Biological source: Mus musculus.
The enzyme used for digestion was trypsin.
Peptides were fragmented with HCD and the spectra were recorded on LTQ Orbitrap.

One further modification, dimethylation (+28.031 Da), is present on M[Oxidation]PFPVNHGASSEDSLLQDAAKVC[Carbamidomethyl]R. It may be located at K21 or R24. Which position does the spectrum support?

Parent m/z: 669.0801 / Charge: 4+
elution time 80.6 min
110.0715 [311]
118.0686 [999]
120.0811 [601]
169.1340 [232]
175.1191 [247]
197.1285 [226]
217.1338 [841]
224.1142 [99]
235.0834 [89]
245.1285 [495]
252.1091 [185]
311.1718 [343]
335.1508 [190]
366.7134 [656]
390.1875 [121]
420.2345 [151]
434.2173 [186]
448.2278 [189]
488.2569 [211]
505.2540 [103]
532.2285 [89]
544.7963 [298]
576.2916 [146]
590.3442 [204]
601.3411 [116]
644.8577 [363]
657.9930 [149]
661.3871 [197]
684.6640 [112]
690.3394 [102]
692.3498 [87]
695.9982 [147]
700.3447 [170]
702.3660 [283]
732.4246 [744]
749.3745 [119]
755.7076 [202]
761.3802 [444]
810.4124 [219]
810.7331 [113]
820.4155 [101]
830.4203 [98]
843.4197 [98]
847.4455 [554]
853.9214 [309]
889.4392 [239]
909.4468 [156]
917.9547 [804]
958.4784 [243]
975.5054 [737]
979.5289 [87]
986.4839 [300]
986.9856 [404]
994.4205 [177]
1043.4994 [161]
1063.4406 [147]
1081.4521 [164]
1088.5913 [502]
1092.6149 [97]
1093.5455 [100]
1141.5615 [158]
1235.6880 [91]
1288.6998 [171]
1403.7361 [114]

Result: site K21, M[Oxidation]PFPVNHGASSEDSLLQDAAK[Dimethyl]VC[Carbamidomethyl]R. Localization to K21 is in line with y1 at 175.1191, y2 at 335.1508 and y3 at 434.2173; localization to R24 is not.

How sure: good
Fragment matches:
175.1191	y1
335.1508	y2
434.2173	y3
590.3442	y4
661.3871	y5
732.4246	y6
366.7134	y6^2
847.4455	y7
975.5054	y8
488.2569	y8^2
1088.5913	y9
544.7963	y9^2
601.3411	y10^2
1288.6998	y11
644.8577	y11^2
1403.7361	y12
702.3660	y12^2
810.4124	y14^2
853.9214	y15^2
889.4392	y16^2
917.9547	y17^2
986.4839	y18^2
657.9930	y18^3
1043.4994	y19^2
695.9982	y19^3
1141.5615	y21^2
761.3802	y21^3
830.4203	y7-NH3
958.4784	y8-NH3
909.4468	y17-NH3^2
169.1340	internal-PV-CO
197.1285	internal-PV
217.1338	internal-PF-CO
224.1142	internal-NH-CO
245.1285	internal-PF
252.1091	internal-NH
311.1718	internal-PVN
448.2278	internal-PVNH
505.2540	internal-PVNHG
576.2916	internal-PVNHGA
692.3498	internal-PFPVNH
110.0715	imm. H
120.0811	imm. F
986.9856	y18^2 iso1